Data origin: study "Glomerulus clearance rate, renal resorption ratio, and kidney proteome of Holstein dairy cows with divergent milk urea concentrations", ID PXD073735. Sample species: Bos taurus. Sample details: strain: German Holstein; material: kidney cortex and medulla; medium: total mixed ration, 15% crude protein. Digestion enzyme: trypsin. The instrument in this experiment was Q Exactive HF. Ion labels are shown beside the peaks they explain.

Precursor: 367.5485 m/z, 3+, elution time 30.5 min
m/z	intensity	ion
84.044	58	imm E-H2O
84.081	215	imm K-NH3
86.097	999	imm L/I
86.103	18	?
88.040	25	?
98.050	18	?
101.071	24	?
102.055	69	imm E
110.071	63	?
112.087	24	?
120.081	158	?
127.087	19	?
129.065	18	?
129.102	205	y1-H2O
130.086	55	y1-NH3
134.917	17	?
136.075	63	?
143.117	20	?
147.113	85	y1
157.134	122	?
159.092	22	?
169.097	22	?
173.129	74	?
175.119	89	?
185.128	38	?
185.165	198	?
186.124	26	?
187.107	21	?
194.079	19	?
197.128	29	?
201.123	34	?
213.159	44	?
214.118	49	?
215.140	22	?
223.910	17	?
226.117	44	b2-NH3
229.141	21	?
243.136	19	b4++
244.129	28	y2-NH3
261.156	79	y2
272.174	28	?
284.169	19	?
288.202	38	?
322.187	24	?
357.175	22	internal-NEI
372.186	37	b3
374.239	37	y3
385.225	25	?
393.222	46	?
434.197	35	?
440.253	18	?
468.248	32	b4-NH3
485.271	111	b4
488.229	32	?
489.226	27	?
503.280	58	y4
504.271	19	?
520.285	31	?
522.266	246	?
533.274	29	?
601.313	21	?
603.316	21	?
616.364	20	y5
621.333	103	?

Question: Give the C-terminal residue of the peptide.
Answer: K, that is, lysine.

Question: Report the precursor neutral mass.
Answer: The m/z less the proton mass (1.00728), all multiplied by 3, is 1099.624 Da.

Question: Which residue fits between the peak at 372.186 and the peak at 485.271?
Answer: That is a gap of 113.085, so it matches leucine or isoleucine (L/I) (residue mass 113.084).

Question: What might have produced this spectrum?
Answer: KNEILEINK
Assignment confidence: 99%

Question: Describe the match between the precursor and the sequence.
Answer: Calculation gives m/z 367.5485, hence an error of 0.0 ppm.

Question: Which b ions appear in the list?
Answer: b3 and b4.

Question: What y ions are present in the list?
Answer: y1, y2, y3, y4 and y5.